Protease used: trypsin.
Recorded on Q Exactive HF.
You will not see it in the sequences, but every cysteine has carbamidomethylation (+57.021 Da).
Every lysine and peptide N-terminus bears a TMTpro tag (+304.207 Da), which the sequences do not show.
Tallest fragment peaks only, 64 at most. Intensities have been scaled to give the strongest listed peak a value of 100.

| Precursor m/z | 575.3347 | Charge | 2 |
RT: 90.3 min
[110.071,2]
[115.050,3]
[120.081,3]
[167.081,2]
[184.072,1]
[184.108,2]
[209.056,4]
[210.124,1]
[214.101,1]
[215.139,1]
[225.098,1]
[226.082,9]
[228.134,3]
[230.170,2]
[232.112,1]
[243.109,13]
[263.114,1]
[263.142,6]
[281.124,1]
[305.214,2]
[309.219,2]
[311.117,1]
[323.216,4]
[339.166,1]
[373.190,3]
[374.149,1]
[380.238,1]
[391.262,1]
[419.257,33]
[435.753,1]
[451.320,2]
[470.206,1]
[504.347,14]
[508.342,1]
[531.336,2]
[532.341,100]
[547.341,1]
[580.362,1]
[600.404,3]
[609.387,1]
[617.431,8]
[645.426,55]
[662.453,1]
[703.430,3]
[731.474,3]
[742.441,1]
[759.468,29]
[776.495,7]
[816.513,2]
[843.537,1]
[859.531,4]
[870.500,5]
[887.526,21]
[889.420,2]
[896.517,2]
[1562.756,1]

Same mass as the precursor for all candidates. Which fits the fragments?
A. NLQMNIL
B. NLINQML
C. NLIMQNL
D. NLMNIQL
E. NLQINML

Best fit: B
Looking at matched b and y ions, we get 2 for A, 6 for B, 3 for C, 2 for D and 4 for E.

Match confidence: fairly confident, 95%
Ions assigned:
532.341	b2
645.426	b3
419.257	b1
759.468	b4
887.526	b5
504.347	a2
243.109	internal-NQ
617.431	a3
263.142	y2
870.500	b5-NH3
859.531	a5
228.134	internal-IN
731.474	a4
373.190	y3-H2O
305.214	tag ion
374.149	internal-NQM
391.262	a1
742.441	b4-NH3